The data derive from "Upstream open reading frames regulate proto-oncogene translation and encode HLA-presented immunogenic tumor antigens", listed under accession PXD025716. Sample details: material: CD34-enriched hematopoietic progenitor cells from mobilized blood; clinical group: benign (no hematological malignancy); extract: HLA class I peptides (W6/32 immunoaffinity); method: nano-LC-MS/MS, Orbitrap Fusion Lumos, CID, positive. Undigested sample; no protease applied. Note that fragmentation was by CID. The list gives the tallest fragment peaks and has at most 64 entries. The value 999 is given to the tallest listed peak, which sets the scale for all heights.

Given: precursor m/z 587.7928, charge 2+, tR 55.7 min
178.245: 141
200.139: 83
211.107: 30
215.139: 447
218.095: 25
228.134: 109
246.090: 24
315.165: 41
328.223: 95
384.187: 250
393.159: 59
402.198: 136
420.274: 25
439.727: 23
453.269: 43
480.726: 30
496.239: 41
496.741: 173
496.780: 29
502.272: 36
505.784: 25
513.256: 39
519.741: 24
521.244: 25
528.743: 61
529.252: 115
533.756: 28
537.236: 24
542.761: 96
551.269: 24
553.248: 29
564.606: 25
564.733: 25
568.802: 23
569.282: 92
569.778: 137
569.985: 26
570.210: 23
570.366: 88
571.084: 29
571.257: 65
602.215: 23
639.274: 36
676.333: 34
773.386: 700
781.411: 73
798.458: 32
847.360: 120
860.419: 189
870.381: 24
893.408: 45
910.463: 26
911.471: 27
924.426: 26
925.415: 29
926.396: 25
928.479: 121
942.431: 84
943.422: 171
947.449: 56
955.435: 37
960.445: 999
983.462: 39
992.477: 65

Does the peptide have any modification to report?
Yes. Reportable: oxidation on M8.

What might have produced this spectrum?
1. NLSSPSNM(ox)LPV, probability 99%

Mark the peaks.
m/z 215.139: y2
m/z 328.223: y3
m/z 676.333: y6
m/z 773.386: y7
m/z 860.419: y8
m/z 947.449: y9
m/z 228.134: b2
m/z 315.165: b3
m/z 402.198: b4
m/z 847.360: b8
m/z 960.445: b9
m/z 211.107: b2-17
m/z 384.187: b4-18
m/z 942.431: b9-18
m/z 943.422: b9-17
m/z 200.139: a2

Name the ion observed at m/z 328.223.
m/z 328.223 = y3; the last 3 residues (LPV), charge 1+.

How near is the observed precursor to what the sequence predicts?
Theory gives m/z 587.7923; the error is then +0.9 ppm.

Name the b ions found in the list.
b2, b3, b4, b8 and b9.